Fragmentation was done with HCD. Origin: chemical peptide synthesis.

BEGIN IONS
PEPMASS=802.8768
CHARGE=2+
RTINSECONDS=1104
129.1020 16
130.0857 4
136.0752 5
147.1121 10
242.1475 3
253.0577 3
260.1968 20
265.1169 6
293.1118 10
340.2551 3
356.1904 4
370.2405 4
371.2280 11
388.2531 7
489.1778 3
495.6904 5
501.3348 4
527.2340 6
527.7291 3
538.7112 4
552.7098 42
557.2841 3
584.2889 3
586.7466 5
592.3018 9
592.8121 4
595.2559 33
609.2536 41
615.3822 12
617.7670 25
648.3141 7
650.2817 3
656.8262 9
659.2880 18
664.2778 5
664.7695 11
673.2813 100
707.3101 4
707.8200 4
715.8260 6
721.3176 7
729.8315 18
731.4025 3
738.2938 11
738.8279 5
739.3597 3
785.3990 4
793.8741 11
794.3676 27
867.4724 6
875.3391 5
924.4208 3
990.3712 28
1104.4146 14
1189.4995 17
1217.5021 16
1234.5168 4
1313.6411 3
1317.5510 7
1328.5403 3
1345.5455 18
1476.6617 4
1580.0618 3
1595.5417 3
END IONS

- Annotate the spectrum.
  y1 = 147.1121, y2 = 260.1968, y3 = 388.2531, y4 = 501.3348, y5 = 615.3822, y7 = 867.4724, y9 2+ = 592.3018, y10 2+ = 656.8262, b2 = 293.1118, b5 = 738.2938, b6 = 875.3391, b7 = 990.3712, b7 2+ = 495.6904, b8 = 1104.4146, b8 2+ = 552.7098, b9 = 1217.5021, b9 2+ = 609.2536, b10 = 1345.5455, b10 2+ = 673.2813, b11 2+ = 729.8315, y1-H2O = 129.1020, y1-NH3 = 130.0857, y3-NH3 = 371.2280, y10-NH3 2+ = 648.3141, b10-NH3 = 1328.5403, b10-H2O 2+ = 664.2778, b10-NH3 2+ = 664.7695, b11-NH3 2+ = 721.3176, a2 = 265.1169, a9 = 1189.4995, parent-H2O 2+ = 793.8741, parent-NH3 2+ = 794.3676, int LQ = 242.1475, int NLQ = 356.1904, immonium Y = 136.0752

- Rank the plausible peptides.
  YEEC(cam)RHDNLQLK
Est. probability: 0.99

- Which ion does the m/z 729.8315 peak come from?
  Identity of m/z 729.8315: b11 2+ - the first 11 residues (YEECRHDNLQL), charge 2+.

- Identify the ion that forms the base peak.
  m/z 673.2813 is identified as b10 2+, representing the first 10 residues (YEECRHDNLQ), charge 2+.

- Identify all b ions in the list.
  b2, b5, b6, b7, b8, b9, b10 and b11.